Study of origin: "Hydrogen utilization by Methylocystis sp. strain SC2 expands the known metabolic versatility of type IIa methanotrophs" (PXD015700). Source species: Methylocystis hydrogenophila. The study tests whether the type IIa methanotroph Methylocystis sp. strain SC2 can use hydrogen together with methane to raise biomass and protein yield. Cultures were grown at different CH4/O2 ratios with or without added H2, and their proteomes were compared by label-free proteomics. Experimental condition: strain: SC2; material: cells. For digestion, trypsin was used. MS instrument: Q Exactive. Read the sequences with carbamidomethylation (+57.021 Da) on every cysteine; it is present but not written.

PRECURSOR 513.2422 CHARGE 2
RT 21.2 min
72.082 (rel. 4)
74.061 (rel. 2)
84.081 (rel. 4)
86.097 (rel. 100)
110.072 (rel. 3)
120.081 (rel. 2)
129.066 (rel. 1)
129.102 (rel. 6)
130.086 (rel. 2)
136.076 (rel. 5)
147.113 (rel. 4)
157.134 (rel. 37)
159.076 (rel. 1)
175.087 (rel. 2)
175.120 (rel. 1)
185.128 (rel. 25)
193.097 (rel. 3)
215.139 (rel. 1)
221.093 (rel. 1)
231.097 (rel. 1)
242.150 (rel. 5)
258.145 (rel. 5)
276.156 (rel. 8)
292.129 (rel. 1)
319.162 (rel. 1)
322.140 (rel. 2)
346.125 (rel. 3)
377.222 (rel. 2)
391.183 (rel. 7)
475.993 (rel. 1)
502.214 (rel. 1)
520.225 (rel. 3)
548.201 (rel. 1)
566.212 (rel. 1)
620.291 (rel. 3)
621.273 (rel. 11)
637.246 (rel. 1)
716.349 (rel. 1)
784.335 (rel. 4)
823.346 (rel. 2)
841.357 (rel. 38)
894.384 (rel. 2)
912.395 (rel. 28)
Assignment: IAGYTEDEK - high, 99%
Modifications: none
Formula: C44H68N10O18
Precursor mass error: -1.4 ppm
Measured neutral mass: 1024.470 Da
Labelled peaks:
m/z 74.061: immonium T
m/z 84.081: immonium K-NH3
m/z 86.097: immonium L/I
m/z 129.066: internal-AG
m/z 129.102: y1-H2O
m/z 130.086: y1-NH3
m/z 136.076: immonium Y
m/z 147.113: y1
m/z 157.134: a2
m/z 185.128: b2
m/z 193.097: internal-GY-CO
m/z 221.093: internal-GY
m/z 231.097: internal-TE
m/z 242.150: b3
m/z 258.145: y2-H2O
m/z 276.156: y2
m/z 292.129: internal-AGY
m/z 322.140: internal-GYT
m/z 346.125: internal-TED
m/z 391.183: y3
m/z 502.214: y4-H2O
m/z 520.225: y4
m/z 621.273: y5
m/z 784.335: y6
m/z 823.346: y7-H2O
m/z 841.357: y7
m/z 894.384: y8-H2O
m/z 912.395: y8